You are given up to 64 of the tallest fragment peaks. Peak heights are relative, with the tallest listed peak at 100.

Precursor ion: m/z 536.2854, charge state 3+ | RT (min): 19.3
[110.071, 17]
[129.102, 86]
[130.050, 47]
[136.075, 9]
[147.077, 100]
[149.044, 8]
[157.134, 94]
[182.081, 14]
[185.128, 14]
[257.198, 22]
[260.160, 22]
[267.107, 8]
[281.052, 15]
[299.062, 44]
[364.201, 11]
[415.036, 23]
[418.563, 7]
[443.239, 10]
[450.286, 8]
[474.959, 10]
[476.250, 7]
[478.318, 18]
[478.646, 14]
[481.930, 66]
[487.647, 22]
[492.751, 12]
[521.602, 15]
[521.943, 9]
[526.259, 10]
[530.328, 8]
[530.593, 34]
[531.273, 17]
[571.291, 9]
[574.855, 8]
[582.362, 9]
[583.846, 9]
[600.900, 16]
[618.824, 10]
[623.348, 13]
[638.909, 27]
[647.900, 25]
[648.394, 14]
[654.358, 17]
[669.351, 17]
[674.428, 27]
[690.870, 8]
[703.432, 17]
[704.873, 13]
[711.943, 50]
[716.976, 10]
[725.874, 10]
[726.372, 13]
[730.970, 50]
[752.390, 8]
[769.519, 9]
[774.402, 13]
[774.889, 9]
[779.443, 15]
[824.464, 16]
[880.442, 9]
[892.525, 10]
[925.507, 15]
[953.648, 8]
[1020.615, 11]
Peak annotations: 182.081: y1 +Y, 623.348: y5, 752.390: y6 +E, 880.442: y7 +Q, 725.874: y12++, 443.239: b4, 571.291: b5 +Q, 364.201: b6++ +R, 492.751: b8++ +QE, 618.824: b10-NH3++, 669.351: b11-NH3++, 704.873: b12-NH3++, 136.075: imm(Y), 726.372: y12++ M+1
Putative peptide: RNTAQRQEIRTAY (prob. 90%)
PTMs: none | Monoisotopic mass: 1605.8336 Da | Cleavages seen: 7 of 12 | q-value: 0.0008 | Source protein: Annexin A4 (ANXA4, P09525) | Protein positions: 44-56 | Order not shown by the fragments: N2-A4, I9-A12
Another precursor seems to contribute: AIKKKLTGIKHELQ, 3+, precursor 536.34. Ions: 147.077: y1, 185.128: b2, 260.160: y2, 526.259: y4, 654.358: y5, 824.464: y7, 925.507: y8, 953.648: b9

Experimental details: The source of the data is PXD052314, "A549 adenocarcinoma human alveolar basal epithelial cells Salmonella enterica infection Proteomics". Species in the dataset: Escherichia coli and Homo sapiens. Sample details: strain: A549; material: cells. Protease digestion: not performed. MS instrument: Orbitrap Exploris 480 | fragmentation: HCD.